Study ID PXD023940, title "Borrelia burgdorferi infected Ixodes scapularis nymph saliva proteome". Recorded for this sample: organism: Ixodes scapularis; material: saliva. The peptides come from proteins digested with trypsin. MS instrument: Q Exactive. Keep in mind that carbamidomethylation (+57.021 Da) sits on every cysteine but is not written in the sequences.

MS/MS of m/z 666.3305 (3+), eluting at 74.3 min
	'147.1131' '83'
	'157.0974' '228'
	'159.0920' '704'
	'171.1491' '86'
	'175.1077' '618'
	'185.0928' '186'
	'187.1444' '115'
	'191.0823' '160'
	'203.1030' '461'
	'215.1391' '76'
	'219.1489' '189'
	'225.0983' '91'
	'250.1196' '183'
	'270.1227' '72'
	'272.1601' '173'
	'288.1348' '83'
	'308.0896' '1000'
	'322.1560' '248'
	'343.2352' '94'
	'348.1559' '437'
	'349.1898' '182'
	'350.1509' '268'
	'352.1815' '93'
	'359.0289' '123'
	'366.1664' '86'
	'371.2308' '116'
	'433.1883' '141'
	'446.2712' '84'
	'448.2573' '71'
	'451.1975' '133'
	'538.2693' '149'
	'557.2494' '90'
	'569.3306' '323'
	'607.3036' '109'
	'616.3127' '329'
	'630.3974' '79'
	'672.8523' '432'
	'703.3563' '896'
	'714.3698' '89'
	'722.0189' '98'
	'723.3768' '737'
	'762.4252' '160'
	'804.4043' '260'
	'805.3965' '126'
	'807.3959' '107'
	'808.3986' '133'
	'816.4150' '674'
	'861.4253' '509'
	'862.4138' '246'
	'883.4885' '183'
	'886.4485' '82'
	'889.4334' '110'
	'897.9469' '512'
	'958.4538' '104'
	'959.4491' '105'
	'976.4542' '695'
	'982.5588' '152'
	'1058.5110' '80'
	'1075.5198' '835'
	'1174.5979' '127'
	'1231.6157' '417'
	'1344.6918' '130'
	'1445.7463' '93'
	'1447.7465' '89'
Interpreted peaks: {"y1": 147.1131, "internal-GV": 157.0974, "imm W": 159.0920, "a2": 175.1077, "b2-18": 185.0928, "internal-TL-28": 187.1444, "b2": 203.1030, "internal-TL": 215.1391, "internal-WT-18": 270.1227, "internal-TLG": 272.1601, "internal-WT": 288.1348, "internal-YW-28": 322.1560, "b3-18": 348.1559, "internal-YW": 350.1509, "y6^2+": 352.1815, "b3": 366.1664, "internal-TLGV": 371.2308, "internal-TYW-18": 433.1883, "y4": 446.2712, "internal-TYW": 451.1975, "y10^2+": 538.2693, "internal-PCGNK": 557.2494, "y12-18^2+": 607.3036, "y12^2+": 616.3127, "y13^2+": 672.8523, "y6": 703.3563, "y14-18^2+": 714.3698, "y14^2+": 723.3768, "y7": 804.4043, "b7-18": 805.3965, "y15^2+": 816.4150, "y8": 861.4253, "y16-17^2+": 889.4334, "y16^2+": 897.9469, "y9": 976.4542, "y10": 1075.5198, "y11": 1174.5979, "y12": 1231.6157, "y13": 1344.6918, "y14": 1445.7463}
Potential peptides:
1) TTYWTLGVVDGTPCGNKK | 99%
PTMs: only the fixed ones; Chemical formula: C88H137N23O28S; Matched intensity: 74%; Backbone bonds with an ion: 13 of 17; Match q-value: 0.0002; Neutral mass: 1995.970 Da